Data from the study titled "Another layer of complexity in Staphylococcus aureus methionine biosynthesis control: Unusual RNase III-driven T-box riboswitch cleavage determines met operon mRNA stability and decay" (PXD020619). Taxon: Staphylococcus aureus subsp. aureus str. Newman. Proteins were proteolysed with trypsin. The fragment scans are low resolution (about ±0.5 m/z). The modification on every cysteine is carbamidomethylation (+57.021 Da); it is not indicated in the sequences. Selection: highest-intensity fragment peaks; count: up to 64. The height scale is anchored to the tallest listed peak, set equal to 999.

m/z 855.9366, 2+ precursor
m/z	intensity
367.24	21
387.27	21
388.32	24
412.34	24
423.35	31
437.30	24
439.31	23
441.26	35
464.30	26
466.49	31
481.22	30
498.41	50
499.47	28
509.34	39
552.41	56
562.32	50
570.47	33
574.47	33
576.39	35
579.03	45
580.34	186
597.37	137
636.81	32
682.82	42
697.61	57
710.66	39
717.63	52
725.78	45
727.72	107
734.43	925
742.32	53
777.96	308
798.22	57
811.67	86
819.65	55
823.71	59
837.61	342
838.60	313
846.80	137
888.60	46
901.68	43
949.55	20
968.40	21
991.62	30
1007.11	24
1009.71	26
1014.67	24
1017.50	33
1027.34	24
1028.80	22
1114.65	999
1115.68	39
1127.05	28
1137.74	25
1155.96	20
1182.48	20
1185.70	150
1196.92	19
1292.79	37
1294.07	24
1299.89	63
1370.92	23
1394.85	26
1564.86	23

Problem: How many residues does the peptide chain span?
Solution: 18 amino acid residues.

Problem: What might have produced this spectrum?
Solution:
  GVSPANAPESVQDAAAVK	near certain, 99%

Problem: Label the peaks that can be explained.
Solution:
y4: 388.32
y6: 574.47
y9: 888.60
y11: 1114.65
y12: 1185.70
y13: 1299.89
y14: 1370.92
y15^2: 734.43
y16^2: 777.96
b5: 412.34
b7: 597.37
b11: 1009.71
b12: 1137.74
b15: 1394.85
b17: 1564.86
b6-NH3: 509.34
b7-NH3: 580.34
b11-H2O: 991.62
a6: 498.41
prec-H2O^2: 846.80
y11 iso1: 1115.68

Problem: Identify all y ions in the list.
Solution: y4, y6, y9, y11, y12, y13, y14, y15 and y16.

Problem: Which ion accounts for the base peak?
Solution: The peak at m/z 1114.65 comes from y11, that is, the last 11 residues (PESVQDAAAVK), charge 1+.

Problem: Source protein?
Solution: Probable transglycosylase SceD (sceD, A6QIT9), residues 201 to 218.

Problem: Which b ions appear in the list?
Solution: b5, b7, b11, b12, b15 and b17.